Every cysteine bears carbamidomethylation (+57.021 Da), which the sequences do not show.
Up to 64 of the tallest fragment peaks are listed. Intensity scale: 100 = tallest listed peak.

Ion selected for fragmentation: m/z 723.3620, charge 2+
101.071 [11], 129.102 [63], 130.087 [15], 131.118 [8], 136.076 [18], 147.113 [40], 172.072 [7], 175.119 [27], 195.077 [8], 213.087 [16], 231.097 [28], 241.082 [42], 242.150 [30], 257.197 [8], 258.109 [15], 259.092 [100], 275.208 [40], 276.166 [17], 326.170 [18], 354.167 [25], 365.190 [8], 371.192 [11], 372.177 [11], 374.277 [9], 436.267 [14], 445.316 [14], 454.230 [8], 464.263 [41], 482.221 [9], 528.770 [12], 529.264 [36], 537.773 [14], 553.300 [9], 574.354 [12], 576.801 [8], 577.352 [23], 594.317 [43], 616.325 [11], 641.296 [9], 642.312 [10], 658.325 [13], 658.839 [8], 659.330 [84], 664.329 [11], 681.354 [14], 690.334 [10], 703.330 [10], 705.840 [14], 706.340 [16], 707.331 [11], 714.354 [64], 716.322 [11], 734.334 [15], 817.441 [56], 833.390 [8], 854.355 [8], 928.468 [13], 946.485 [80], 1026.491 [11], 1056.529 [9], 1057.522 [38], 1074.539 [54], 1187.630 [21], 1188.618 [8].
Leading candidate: EEIQENEEAVKK (confident, 99%)
Modifications: none; Chemical formula: C60H100N16O25; Theoretical neutral mass: 1444.7046 Da; Intensity explained: 66%; Source protein: Telomeric repeat-binding factor 2-interacting protein 1 (TERF2IP, Q9NYB0); Protein positions: 241-252; Taxon: Homo sapiens; Order not shown by the fragments: N6-E7
Fragment annotation: imm. Q = 101.071, y1-H2O = 129.102, y1-NH3 = 130.087, y1 = 147.113, a2 = 231.097, b2-H2O = 241.082, internal IQ = 242.150, y2-H2O = 257.197, internal QE = 258.109, b2 = 259.092, y2 = 275.208, b3-H2O = 354.167, internal EIQ = 371.192, b3 = 372.177, y3 = 374.277, y4 = 445.316, b4-H2O = 482.221, y9-H2O^2 = 528.770, y9-NH3^2 = 529.264, y9^2 = 537.773, y5 = 574.354, y10^2 = 594.317, b11-H2O^2 = 641.296, y11^2 = 658.839, precursor-H2O^2 = 714.354, y7 = 817.441, b7-H2O = 854.355, y8-H2O = 928.468, y8 = 946.485, y9-H2O = 1056.529, y9-NH3 = 1057.522, y9 = 1074.539, y10 = 1187.630

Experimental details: The sample under study is from Homo sapiens. Protease: trypsin. Precursor fragmentation: HCD.